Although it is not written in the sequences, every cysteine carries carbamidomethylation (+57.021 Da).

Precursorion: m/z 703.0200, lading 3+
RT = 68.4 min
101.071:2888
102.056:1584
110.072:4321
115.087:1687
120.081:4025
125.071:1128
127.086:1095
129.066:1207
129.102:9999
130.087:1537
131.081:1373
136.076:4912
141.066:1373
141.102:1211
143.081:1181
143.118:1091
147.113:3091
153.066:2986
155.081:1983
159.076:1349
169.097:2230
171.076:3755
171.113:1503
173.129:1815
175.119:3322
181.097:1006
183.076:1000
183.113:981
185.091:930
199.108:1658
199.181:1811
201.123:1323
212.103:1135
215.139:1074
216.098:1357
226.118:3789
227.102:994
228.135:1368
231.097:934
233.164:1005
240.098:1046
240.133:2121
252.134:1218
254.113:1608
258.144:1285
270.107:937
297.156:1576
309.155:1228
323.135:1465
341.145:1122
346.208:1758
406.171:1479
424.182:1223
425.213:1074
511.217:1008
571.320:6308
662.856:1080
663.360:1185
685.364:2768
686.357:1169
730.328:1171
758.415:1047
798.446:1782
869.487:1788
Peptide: (pyro)-QAASTSGPTPAASQALNPQAQK
Match confidence: fairly confident, 90%
Modified residues: cyclisation to pyroglutamate on the N-terminus
Molecular formula: C88H143N27O33
Share of listed intensity explained: 42%
Bonds covered: 9 of 21
Taxon: Homo sapiens
Precursor neutral mass: 2106.038 Da
Matched peaks:
immonium Q: 101.07
y1-H2O: 129.10
y1-NH3: 130.09
y1: 147.11
a2: 155.08
b2: 183.08
a3: 226.12
int(PAA): 240.13
b3: 254.11
y2-NH3: 258.14
int(PQA): 297.16
b4-H2O: 323.14
b4: 341.15
y3: 346.21
b5-H2O: 424.18
int(PQAQ): 425.21
b6-H2O: 511.22
y5: 571.32
y6: 685.36
y7: 798.45
y8: 869.49

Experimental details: Source species: Homo sapiens. Recorded for this sample: material: peripheral blood mononuclear cells; treatment: untreated control; extract: nuclear proteins; method: Q Exactive LC-MS/MS. Digestion: trypsin. Fragmentation: HCD.